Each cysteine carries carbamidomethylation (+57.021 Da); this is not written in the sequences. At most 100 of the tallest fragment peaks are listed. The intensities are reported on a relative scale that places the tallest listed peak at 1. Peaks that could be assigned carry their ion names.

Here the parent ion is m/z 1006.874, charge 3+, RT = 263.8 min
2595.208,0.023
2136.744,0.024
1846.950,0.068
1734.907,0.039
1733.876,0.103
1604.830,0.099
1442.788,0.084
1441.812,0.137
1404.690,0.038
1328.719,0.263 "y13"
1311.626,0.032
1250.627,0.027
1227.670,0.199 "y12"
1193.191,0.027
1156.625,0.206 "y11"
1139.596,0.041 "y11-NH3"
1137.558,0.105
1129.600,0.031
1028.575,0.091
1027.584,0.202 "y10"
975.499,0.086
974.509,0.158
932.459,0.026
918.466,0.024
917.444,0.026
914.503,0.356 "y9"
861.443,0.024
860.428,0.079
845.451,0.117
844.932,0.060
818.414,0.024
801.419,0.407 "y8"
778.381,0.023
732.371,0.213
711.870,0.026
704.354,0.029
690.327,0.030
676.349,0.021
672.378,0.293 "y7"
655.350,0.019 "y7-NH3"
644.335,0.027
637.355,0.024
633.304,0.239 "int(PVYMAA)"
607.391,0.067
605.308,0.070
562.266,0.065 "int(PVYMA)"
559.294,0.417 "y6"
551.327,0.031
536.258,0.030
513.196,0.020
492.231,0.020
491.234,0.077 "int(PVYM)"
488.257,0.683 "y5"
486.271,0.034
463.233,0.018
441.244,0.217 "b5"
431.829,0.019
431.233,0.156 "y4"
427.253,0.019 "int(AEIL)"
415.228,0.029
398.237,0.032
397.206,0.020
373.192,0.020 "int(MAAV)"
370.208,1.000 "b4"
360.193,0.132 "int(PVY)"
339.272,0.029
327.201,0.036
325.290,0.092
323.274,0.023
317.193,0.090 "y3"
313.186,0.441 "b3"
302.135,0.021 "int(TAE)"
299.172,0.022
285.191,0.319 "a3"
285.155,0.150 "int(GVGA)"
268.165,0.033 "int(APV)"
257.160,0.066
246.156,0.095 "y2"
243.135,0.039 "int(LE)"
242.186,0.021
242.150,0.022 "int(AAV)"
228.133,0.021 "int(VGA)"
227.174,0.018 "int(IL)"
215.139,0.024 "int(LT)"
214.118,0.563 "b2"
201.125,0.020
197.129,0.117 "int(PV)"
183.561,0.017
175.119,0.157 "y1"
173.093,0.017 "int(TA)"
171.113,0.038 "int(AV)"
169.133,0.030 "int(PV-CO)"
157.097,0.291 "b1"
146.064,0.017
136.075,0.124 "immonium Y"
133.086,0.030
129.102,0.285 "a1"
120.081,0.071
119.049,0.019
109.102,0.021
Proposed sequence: [+43.0058]-IGVGAPVYMAAVLEYLTAEILELAGNAAR
Certainty: 99%
Alternatives: -
Modifications: carbamylation on the N-terminus; Molecular formula: C136H220N34O41S; Calculated monoisotopic mass: 3017.5896 Da; Backbone bonds with an ion: 18 of 28; From protein: Core histone macro-H2A.1 (MACROH2A1, O75367); Species: Homo sapiens; Measured neutral mass: 3017.600 Da; Stretches of unproven order: P6-L16

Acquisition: The biological source of the sample is Homo sapiens. The protease here was trypsin. The peptide ions were fragmented by HCD.